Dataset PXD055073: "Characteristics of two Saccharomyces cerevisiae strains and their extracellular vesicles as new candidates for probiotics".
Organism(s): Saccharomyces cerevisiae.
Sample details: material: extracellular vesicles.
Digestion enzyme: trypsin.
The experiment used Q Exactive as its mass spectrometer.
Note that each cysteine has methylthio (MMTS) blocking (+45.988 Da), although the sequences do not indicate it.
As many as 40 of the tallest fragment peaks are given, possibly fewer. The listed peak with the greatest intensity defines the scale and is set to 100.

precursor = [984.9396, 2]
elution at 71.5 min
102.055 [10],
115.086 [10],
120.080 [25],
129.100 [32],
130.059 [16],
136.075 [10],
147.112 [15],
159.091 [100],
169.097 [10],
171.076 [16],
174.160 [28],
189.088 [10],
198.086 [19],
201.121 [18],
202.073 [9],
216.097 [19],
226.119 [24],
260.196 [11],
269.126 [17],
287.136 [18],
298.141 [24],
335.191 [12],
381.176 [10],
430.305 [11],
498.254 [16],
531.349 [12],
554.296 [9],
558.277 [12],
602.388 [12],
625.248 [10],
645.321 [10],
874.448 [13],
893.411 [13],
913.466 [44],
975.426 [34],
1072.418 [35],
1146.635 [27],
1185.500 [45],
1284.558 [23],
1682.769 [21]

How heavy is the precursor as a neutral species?
Computed: 1967.865 Da. Method: (m/z − 1.00728) × 2.

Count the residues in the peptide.
The peptide is 17 residues long.

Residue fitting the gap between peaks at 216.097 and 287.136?
Peak-to-peak difference 71.039; matches alanine (A), residue mass 71.037.

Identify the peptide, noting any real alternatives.
* QSAPAETVICDYFYTSK	0.99

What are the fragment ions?
147.11 -> y1, 335.19 -> y3, 498.25 -> y4, 645.32 -> y5, 1072.42 -> y8, 1185.50 -> y9, 1284.56 -> y10, 216.10 -> b2, 287.14 -> b3, 129.10 -> y1-H2O, 198.09 -> b2-H2O, 269.13 -> b3-H2O, 298.14 -> int. PAE, 102.06 -> immonium E, 120.08 -> immonium F, 136.08 -> immonium Y

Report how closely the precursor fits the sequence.
m/z calculated: 984.9395. Resulting error: +0.1 ppm.

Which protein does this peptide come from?
Protein ZPS1 (ZPS1, Q12512), residues 143 to 159.